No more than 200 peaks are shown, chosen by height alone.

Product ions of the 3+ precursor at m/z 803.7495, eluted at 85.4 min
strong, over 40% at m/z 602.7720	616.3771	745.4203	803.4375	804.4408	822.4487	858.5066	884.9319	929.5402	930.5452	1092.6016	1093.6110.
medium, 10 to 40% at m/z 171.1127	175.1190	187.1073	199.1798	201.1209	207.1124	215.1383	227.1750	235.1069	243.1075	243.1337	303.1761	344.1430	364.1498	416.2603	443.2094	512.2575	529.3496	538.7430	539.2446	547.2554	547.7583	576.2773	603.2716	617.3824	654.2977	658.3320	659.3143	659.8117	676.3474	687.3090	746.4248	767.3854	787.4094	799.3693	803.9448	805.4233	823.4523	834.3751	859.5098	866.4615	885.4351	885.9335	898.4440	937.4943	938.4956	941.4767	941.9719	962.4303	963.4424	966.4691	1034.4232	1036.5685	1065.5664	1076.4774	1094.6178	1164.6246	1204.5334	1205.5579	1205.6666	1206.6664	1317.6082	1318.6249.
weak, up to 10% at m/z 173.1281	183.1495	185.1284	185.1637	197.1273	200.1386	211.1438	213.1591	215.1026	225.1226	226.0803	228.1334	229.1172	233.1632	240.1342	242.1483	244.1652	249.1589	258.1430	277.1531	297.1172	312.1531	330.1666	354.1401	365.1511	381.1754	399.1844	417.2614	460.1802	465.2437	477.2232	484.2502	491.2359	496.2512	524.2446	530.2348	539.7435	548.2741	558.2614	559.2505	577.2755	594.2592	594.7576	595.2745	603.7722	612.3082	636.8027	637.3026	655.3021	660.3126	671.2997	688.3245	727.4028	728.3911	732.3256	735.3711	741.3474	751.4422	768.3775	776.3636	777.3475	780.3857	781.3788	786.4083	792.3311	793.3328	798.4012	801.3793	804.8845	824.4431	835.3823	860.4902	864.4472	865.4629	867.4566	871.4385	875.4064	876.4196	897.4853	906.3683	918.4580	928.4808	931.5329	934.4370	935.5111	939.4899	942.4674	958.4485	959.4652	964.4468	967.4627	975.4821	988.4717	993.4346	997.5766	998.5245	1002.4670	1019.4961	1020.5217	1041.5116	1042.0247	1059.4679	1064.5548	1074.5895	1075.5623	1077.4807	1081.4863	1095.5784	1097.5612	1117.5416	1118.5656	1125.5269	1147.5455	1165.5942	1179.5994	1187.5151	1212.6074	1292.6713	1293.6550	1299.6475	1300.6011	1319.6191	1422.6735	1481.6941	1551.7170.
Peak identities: [(175.1190, "y_1"), (303.1761, "y_2"), (416.2603, "y_3"), (529.3496, "y_4"), (616.3771, "y_5"), (745.4203, "y_6"), (858.5066, "y_7"), (929.5402, "y_8"), (1092.6016, "y_9"), (171.1127, "b_2"), (258.1430, "b_3"), (524.2446, "b_5"), (687.3090, "b_6"), (834.3751, "b_7"), (962.4303, "b_8"), (1076.4774, "b_9"), (538.7430, "b_9^2"), (1204.5334, "b_10"), (602.7720, "b_10^2"), (1317.6082, "b_11"), (659.3143, "b_11^2"), (1551.7170, "b_13"), (776.3636, "b_13^2"), (727.4028, "y_6-H2O"), (728.3911, "y_6-NH3"), (1074.5895, "y_9-H2O"), (240.1342, "b_3-H2O"), (530.2348, "b_9-NH3^2"), (1187.5151, "b_10-NH3"), (594.2592, "b_10-NH3^2"), (1300.6011, "b_11-NH3"), (732.3256, "b_12-NH3^2"), (988.4717, "b_17-H2O^2"), (496.2512, "a_5"), (934.4370, "a_8"), (173.1281, "internal-SL-CO"), (185.1284, "internal-AL"), (187.1073, "internal-VS"), (199.1798, "internal-LL-CO"), (201.1209, "internal-SL"), (207.1124, "internal-YA-CO"), (215.1383, "internal-LE-CO"), (225.1226, "internal-LE-H2O"), (227.1750, "internal-LL"), (235.1069, "internal-YA"), (242.1483, "internal-QL"), (243.1075, "internal-QN"), (243.1337, "internal-LE"), (249.1589, "internal-LY-CO"), (277.1531, "internal-LY"), (312.1531, "internal-LES-H2O"), (330.1666, "internal-LES"), (354.1401, "internal-SEH"), (484.2502, "internal-QNQL"), (417.2614, "y_3 isotope"), (539.2446, "b_9^2 isotope"), (539.7435, "b_9^2 2nd isotope"), (594.7576, "b_10-NH3^2 isotope"), (603.2716, "b_10^2 isotope"), (603.7722, "b_10^2 2nd isotope"), (617.3824, "y_5 isotope"), (659.8117, "b_11^2 isotope"), (660.3126, "b_11^2 2nd isotope"), (746.4248, "y_6 isotope"), (835.3823, "b_7 isotope"), (859.5098, "y_7 isotope"), (930.5452, "y_8 isotope"), (1077.4807, "b_9 isotope"), (1093.6110, "y_9 isotope"), (1094.6178, "y_9 2nd isotope")]
Ranking: {"AVSEHYFQNQLYALESLLQR": 0.90}
Monoisotopic mass: 2408.2125 Da; Error: +5.9 ppm; Share of listed intensity explained: 48%; Backbone bonds with an ion: 17 of 19; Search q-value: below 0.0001; Source protein: Peptidase M13 N-terminal domain-containing protein (A0A7M7QV88); Protein positions: 465-484; Protein's organism: Nasonia vitripennis; Measured neutral mass: 2408.227 Da; Order not shown by the fragments: A1-V2, E4-H5

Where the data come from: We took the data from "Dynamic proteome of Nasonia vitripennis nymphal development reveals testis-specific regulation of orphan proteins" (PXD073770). Origin (species): Nasonia vitripennis. Proteolytic enzyme: trypsin. MS used: Q Exactive HF.